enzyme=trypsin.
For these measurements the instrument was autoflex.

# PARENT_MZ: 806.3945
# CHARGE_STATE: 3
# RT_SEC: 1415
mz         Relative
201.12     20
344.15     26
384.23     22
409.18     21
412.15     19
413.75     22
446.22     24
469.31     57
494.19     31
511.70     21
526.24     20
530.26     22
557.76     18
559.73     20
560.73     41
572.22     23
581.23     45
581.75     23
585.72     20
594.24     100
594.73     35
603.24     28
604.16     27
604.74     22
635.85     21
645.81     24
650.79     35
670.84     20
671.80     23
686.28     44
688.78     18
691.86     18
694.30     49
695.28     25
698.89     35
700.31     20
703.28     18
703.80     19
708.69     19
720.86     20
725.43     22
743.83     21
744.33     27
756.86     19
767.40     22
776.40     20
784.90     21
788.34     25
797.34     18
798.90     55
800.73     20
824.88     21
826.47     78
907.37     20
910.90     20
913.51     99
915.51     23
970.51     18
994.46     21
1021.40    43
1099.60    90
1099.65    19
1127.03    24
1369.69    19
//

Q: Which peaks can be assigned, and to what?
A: b11-H2O^2 at 594.24 | y8 at 913.51 | y10 at 1099.60 | y7 at 826.47 | y4 at 469.31 | b13-H2O^2 at 694.30 | b9 at 1021.40 | b12-H2O^2 at 650.79 | b11-NH3^2 at 594.73 | y13^2 at 698.89 | b11^2 at 603.24 | b14-NH3^2 at 744.33 | b21-H2O^2 at 1127.03 | y7^2 at 413.75 | y6 at 725.43 | b14-H2O^2 at 743.83 | b10^2 at 559.73 | b8 at 907.37 | precursor-NH3^3 at 800.73 | internal SI at 201.12 | b17^2 at 910.90 | b6 at 703.28

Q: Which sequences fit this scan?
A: M[Oxidation]ETTHSFGNPSISVSTQQPPKK
Chance of being right: 99%

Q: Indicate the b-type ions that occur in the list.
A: b6, b8, b9, b10, b11 and b17.